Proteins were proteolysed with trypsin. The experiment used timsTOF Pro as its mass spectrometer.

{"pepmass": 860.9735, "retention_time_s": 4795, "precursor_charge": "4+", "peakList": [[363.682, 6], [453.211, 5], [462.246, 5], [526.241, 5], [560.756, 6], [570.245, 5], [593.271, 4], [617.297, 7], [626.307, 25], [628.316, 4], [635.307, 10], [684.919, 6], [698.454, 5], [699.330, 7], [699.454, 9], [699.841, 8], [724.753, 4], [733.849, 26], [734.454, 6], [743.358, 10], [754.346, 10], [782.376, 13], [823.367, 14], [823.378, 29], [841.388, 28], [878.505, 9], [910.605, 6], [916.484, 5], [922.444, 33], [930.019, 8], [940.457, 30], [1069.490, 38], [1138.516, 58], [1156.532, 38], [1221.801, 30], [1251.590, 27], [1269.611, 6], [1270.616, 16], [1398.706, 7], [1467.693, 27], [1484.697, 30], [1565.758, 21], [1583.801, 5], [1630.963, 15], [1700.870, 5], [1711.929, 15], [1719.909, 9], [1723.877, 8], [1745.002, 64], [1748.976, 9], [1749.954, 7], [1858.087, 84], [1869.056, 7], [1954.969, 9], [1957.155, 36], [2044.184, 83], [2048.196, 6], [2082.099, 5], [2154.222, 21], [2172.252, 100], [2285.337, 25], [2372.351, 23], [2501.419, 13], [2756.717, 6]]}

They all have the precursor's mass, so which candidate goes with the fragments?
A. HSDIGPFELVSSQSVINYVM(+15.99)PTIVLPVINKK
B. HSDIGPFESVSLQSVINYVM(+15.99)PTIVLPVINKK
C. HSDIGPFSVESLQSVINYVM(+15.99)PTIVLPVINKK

C (HSDIGPFSVESLQSVINYVM(+15.99)PTIVLPVINKK).

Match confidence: 99%
Labelled peaks:
m/z 453.211: b4
m/z 526.241: b10-H2O^2
m/z 626.307: b12-H2O^2
m/z 635.307: b12^2
m/z 684.919: y12^2
m/z 698.454: y6
m/z 699.330: b13^2
m/z 724.753: y19^3
m/z 733.849: b14-H2O^2
m/z 734.454: y13^2
m/z 754.346: b7
m/z 823.378: b8-H2O
m/z 841.388: b8
m/z 910.605: y8
m/z 922.444: b9-H2O
m/z 940.457: b9
m/z 1069.490: b10
m/z 1138.516: b11-H2O
m/z 1156.532: b11
m/z 1221.801: y11
m/z 1251.590: b12-H2O
m/z 1269.611: b12
m/z 1467.693: b14-NH3
m/z 1484.697: b14
m/z 1565.758: b15-H2O
m/z 1583.801: b15
m/z 1630.963: y14
m/z 1745.002: y15
m/z 1858.087: y16
m/z 1957.155: y17
m/z 2044.184: y18
m/z 2154.222: y19-H2O
m/z 2172.252: y19
m/z 2285.337: y20
m/z 2372.351: y21
m/z 2501.419: y22